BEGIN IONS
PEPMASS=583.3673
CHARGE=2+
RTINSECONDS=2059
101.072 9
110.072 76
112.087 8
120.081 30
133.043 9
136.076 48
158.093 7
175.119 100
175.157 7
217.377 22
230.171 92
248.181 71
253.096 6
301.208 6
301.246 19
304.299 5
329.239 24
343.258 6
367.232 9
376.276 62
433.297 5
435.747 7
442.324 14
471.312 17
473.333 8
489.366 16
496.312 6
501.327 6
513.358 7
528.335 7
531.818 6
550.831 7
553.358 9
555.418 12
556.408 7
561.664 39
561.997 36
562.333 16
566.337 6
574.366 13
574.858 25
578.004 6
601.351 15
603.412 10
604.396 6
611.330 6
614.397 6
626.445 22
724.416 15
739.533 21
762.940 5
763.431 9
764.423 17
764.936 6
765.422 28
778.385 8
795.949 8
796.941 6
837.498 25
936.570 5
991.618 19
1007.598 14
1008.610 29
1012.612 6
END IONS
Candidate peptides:
#1 [+229.1629]-VLLALHDR (prob. 0.99)
Chemical formula: C50[13C]4H93N14[15N]O13
Error: +1.6 ppm
Bond coverage: 6 of 7
From protein: ASH2 like histone lysine methyltransferase complex subunit (Ash2l, A0A0G2JT90)
Protein's organism: Rattus norvegicus
Measured neutral mass: 1164.720 Da
Stretches of unproven order: H6-D7
Peak assignments: 110.072: Imm-H, 112.087: Imm-R-NH3, 158.093: y1-NH3, 175.119: y1, 230.171: intact tag, 301.246: a1, 329.239: b1, 442.324: b2, 496.312: b7++, 574.366: prec-H2O++, 574.858: prec-NH3++, 611.330: y5, 626.445: b4, 724.416: y6, 739.533: b5, 837.498: y7, 991.618: b7

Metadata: The sample was taken from Rattus norvegicus. Conditions of this sample: material: adenohypophysis; multiplexed conditions: negative control and GnRH (gonadorelin) treated. Peptides were generated by digestion with trypsin. Setup: Q Exactive HF, HCD.